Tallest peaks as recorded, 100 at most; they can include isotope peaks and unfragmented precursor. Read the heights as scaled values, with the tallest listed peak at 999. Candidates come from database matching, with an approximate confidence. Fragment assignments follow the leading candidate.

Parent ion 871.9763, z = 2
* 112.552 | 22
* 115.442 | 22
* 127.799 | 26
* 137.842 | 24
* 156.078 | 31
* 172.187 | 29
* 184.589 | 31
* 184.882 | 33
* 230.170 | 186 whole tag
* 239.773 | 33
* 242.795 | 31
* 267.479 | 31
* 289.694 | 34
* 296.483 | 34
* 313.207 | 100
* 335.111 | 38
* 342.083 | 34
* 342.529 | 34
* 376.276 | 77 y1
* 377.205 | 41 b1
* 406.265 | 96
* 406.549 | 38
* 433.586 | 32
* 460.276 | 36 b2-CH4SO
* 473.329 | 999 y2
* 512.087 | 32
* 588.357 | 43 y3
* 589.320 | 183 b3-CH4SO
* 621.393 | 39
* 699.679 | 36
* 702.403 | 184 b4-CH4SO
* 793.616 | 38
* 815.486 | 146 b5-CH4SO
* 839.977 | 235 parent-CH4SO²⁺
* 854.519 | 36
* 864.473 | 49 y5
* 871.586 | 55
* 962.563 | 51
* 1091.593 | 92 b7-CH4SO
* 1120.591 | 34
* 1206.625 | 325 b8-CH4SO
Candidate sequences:
1) [TMT6plex]-M[Oxidation]FEIIFEDPK[TMT6plex] 0.99
Molecular formula: C76[13C]8H129N13[15N]2O22S
Precursor mass error: +0.8 ppm
Protein match: Bifunctional glutamate/proline--tRNA ligase (EPRS1, A0A8P0SFT2)
Neutral mass: 1741.938 Da
Order taken from the database: F2-I5, F6-E7

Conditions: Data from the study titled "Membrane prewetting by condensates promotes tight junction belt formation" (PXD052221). Sample from Canis lupus familiaris. The sample: strain: MDCK-II. The peptides result from digestion with trypsin. Spectra were acquired on Orbitrap Fusion Lumos.